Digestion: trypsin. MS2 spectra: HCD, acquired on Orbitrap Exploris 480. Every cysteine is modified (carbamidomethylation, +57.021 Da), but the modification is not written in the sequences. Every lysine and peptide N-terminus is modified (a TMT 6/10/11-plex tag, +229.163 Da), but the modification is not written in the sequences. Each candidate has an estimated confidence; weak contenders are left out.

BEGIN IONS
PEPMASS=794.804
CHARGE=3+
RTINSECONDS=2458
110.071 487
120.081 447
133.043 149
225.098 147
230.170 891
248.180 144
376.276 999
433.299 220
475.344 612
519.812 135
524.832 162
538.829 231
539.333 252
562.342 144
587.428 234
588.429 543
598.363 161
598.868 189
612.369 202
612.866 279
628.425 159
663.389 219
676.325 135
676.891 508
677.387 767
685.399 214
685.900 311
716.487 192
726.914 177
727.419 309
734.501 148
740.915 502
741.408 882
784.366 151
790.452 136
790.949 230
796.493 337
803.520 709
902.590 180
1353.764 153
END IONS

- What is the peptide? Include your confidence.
  KFPSGTFEQVSQLVK - 99%

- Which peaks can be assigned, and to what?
  120.081 F immonium, 230.170 intact tag, 376.276 y1, 475.344 y2, 538.829 b6++, 539.333 b6++ M+1, 587.428 b1, 588.429 y3, 612.369 b7++, 612.866 b7++ M+1, 676.891 b8++, 677.387 b8++ M+1, 716.487 y4, 734.501 b2, 740.915 b9++, 790.452 b10++, 790.949 b10++ M+1, 803.520 y5, 902.590 y6

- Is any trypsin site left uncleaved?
  1 (after K1).

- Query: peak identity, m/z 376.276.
  The signal at m/z 376.276 corresponds to y1, namely the last residue (K), charge 1+.

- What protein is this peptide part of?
  Vitamin D-binding protein (GC, P02774), residues 51 to 65.

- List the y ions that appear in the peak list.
  y1, y2, y3, y4, y5 and y6.